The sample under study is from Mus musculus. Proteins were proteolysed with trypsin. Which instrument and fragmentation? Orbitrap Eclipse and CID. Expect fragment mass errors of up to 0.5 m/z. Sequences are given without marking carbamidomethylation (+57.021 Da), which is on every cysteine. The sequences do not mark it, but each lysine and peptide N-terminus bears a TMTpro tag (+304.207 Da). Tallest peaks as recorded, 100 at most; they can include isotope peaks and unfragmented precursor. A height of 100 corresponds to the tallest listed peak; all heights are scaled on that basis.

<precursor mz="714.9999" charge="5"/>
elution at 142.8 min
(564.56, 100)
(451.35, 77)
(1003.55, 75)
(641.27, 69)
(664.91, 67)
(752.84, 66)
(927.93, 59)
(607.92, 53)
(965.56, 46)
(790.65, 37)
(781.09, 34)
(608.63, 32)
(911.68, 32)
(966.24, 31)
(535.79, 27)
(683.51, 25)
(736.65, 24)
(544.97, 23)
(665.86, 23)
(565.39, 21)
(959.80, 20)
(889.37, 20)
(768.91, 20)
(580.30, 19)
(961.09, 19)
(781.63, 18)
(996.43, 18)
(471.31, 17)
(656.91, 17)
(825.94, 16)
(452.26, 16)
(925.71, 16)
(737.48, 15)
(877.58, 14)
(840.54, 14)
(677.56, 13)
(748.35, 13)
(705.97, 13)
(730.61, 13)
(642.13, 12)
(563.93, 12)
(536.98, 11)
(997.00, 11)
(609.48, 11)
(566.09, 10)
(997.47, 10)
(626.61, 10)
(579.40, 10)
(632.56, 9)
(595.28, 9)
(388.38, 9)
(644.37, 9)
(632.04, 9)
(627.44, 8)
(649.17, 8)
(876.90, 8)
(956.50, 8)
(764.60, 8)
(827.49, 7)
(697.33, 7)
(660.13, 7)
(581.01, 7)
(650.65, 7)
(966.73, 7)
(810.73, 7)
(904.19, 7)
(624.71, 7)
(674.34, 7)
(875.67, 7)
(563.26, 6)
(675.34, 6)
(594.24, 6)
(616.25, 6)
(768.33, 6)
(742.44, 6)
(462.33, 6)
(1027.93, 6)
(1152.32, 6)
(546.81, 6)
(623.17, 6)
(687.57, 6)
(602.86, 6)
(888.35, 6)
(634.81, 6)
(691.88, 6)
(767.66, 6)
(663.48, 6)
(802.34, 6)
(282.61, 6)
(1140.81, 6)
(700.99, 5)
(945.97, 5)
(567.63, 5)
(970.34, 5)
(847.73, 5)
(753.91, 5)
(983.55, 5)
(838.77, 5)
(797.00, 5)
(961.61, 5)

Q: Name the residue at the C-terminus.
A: Residue: lysine (K).

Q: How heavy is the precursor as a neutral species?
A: Neutral mass = 5 × (m/z − 1.00728) = 3569.963 Da.

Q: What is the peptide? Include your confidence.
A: AFAFVTFADDKVAQSLCGEDLIIK
Probability: 0.99

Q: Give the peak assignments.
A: 451.35 (y1); 452.26 (y1 isotope); 564.56 (y2); 565.39 (y2 isotope); 626.61 (y8(2+)); 677.56 (y3); 790.65 (y4); 825.94 (y12(2+)); 840.54 (b5); 875.67 (y13(2+)); 961.09 (b12(2+)); 997.00 (b13(2+))

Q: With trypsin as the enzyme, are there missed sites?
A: 1, C-terminal to K11.

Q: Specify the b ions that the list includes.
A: b5, b12 and b13.